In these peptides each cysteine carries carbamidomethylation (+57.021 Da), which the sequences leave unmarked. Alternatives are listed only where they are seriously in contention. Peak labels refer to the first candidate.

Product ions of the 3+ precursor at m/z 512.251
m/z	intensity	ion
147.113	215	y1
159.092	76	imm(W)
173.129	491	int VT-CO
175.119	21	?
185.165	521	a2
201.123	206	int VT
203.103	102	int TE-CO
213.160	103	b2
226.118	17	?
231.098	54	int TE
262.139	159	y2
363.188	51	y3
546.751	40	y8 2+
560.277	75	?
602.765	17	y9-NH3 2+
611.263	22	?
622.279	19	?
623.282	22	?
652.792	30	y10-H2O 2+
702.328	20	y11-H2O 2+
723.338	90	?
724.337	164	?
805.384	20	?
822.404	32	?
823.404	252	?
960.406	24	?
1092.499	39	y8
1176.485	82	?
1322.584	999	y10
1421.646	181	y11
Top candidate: LVTEEEREWTDK
Match probability: 99%
Competing matches: n/a
Modified residues: none
Formula: C66H103N17O25
Theoretical neutral mass: 1533.7311 Da
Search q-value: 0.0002
Residues whose order the peaks leave open: T3-E4, E5-W9

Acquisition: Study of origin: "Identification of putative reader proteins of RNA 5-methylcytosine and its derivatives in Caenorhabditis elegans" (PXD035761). Origin (species): Caenorhabditis elegans. Sample conditions: material: whole worm lysate, RNA bait pulldown; time: gravid adult; medium: NGM plates with E. coli HB101. Cleaved with trypsin. Instrument | Q Exactive. The software merged each recognised isotope cluster into one peak at charge 1.